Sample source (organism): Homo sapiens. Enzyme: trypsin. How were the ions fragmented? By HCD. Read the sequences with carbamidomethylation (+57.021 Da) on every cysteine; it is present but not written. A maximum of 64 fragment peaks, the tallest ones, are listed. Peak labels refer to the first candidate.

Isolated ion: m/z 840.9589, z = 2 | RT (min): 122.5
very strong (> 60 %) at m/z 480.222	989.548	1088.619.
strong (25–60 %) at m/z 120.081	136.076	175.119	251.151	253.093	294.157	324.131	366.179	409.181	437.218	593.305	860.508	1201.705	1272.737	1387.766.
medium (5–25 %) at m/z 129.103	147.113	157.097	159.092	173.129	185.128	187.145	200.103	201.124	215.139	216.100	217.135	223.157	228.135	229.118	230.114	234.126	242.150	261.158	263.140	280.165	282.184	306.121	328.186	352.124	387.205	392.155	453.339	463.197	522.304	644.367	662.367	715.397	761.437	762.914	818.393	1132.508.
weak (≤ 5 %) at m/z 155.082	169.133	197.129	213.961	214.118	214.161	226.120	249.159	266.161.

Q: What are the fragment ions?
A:
175.119: y1 +R
662.367: y5
761.437: y6 +V
860.508: y7 +V
989.548: y8 +E
1088.619: y9 +V
1201.705: y10 +I
1272.737: y11 +A
1387.766: y12 +D
762.914: y13++ +H
157.097: b1 +(+43.01)-L
294.157: b2 +H
409.181: b3 +D
480.222: b4 +A
593.305: b5 +I
129.103: a1
266.161: a2
173.129: int VT-CO
185.128: int AI
201.124: int VT
229.118: int VE
253.093: int HD
324.131: int HDA
328.186: int VEV
387.205: int CLL
437.218: int HDAI

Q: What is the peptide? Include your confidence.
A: (+43.01)-LHDAIVEVVTCLLR (confidence 0.99)

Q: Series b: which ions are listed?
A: b1, b2, b3, b4 and b5.

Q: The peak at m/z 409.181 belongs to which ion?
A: The peak at m/z 409.181 is b3: the first 3 residues (LHD), charge 1+.

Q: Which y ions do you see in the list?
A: y1, y5, y6, y7, y8, y9, y10, y11, y12 and y13.